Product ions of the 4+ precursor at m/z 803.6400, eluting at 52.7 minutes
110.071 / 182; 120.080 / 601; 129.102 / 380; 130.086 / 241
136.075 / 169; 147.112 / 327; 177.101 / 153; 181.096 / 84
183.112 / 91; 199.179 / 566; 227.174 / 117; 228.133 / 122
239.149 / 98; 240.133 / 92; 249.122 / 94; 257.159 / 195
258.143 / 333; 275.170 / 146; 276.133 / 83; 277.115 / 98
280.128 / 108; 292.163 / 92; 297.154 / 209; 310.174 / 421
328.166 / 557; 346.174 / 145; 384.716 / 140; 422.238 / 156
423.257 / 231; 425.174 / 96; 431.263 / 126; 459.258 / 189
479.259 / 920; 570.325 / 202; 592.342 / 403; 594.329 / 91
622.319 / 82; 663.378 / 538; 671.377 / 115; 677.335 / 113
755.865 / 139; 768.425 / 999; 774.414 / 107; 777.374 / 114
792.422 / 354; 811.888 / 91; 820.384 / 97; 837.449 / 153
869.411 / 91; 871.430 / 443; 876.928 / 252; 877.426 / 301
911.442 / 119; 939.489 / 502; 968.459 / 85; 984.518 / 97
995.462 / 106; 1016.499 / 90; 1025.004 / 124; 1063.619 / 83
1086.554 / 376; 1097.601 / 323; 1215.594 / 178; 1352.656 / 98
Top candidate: [+42.0106]-QNKVFQERINC[+57.0215]LEGTHEFFEAIGFQK, probability 0.99
Modifications: acetylation on the N-terminus and carbamidomethylation on C11
Chemical formula: C144H215N39O43S
Error: -7.7 ppm
Intensity explained: 51%
Bonds covered: 14 of 25
Source protein: UBX domain-containing protein 6 (UBXN6, Q9BZV1)
Protein's organism: Homo sapiens
Matched peaks: 479.26 [y4] | 120.08 [immonium F] | 663.38 [y6] | 939.49 [y8] | 592.34 [y5] | 129.10 [y1-H2O] | 1086.55 [y9] | 792.42 [y7] | 258.14 [y2-NH3] | 147.11 [y1] | 877.43 [y15++ isotope] | 876.93 [y15++] | 130.09 [y1-NH3] | 257.16 [y2-H2O] | 110.07 [immonium H] | 1215.59 [y10] | 422.24 [y3] | 275.17 [y2] | 755.87 [y13++] | 228.13 [internal-IN] | 774.41 [y7-H2O] | 277.12 [internal-EF] | 1352.66 [y11] | 820.38 [y14++] | 425.17 [internal-EGTH] | 249.12 [internal-EF-CO] | 240.13 [y4++] | 276.13 [internal-FQ]

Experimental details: The sample analysed here came from Homo sapiens. Precursors were fragmented using HCD.